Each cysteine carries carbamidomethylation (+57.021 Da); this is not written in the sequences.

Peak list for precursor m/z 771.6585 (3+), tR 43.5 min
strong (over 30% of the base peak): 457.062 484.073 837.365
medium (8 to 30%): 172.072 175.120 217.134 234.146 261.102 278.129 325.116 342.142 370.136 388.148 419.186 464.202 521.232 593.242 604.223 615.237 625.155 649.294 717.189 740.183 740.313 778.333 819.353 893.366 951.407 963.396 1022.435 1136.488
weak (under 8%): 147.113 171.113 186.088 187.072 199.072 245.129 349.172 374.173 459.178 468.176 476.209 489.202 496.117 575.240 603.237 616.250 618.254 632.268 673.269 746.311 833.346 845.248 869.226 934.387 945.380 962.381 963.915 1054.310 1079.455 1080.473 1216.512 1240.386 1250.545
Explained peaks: 147.113 [y1], 172.072 [internal GN], 186.088 [internal AN], 199.072 [b2-H2O], 217.134 [internal PF-CO], 234.146 [y2], 245.129 [internal PF], 349.172 [y3], 370.136 [b4-H2O], 374.173 [internal PFE], 388.148 [b4], 419.186 [y7++], 464.202 [y4], 468.176 [b5-NH3], 476.209 [y8++], 489.202 [internal PFED], 593.242 [y5], 604.223 [internal PFEDD], 615.237 [b6-NH3], 632.268 [b6], 740.313 [y6], 746.311 [b8], 819.353 [y7-H2O], 833.346 [b9], 837.365 [y7], 934.387 [y8-NH3], 951.407 [y8], 962.381 [b10], 1022.435 [y9], 1079.455 [y10], 1136.488 [y11]
ID: ESGNPFGGSETNGGANPFEDDSK [0.99]
Monoisotopic mass: 2311.9465 Da; Bond coverage: 16 of 22; Protein's organism: Homo sapiens; Observed mass: 2311.954 Da; Residues whose order the peaks leave open: E1-N4, P5-F6, T11-N12

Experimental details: This one is from Homo sapiens. The spectra were recorded with HCD fragmentation.